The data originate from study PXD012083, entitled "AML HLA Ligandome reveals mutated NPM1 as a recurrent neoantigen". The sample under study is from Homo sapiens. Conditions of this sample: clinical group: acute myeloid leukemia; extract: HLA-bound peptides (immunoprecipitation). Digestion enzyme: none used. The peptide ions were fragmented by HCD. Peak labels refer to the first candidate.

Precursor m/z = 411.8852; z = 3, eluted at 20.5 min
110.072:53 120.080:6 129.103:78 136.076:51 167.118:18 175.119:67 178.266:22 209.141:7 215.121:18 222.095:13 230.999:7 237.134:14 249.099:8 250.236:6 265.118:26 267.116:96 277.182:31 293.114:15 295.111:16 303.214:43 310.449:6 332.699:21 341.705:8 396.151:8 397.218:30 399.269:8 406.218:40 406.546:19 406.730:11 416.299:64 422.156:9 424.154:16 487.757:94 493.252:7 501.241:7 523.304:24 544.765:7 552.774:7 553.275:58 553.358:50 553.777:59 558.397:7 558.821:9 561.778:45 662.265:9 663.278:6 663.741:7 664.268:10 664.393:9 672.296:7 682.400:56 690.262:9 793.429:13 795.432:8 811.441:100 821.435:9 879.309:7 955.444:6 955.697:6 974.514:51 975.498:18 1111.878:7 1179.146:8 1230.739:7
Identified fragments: 110.072 Imm-H; 136.076 Imm-Y; 175.119 y1; 265.118 int(YE-CO); 267.116 int(MY-CO); 277.182 y4^2+; 293.114 int(YE); 295.111 int(MY); 303.214 y2; 332.699 y5-H2O^2+; 341.705 y5^2+; 396.151 int(EEH); 397.218 y6-H2O^2+; 399.269 y3-NH3; 416.299 y3; 422.156 int(YEE); 424.154 int(MYE); 487.757 y7^2+; 544.765 y8-NH3^2+; 553.275 y8^2+; 553.358 y4; 553.777 y8^2+ iso1; 663.278 b5-H2O; 664.268 b5-NH3; 664.393 y5-H2O; 682.400 y5; 793.429 y6-H2O; 811.441 y6; 974.514 y7
Match: KMYEEHLKR 99%
Modified residues: none
Calculated monoisotopic mass: 1232.6336 Da
Precursor error: +0.2 ppm
Intensity explained: 69%
Protein match: Enhancer of rudimentary homolog (ERH, P84090)
Species: Homo sapiens
Residues whose order the peaks leave open: none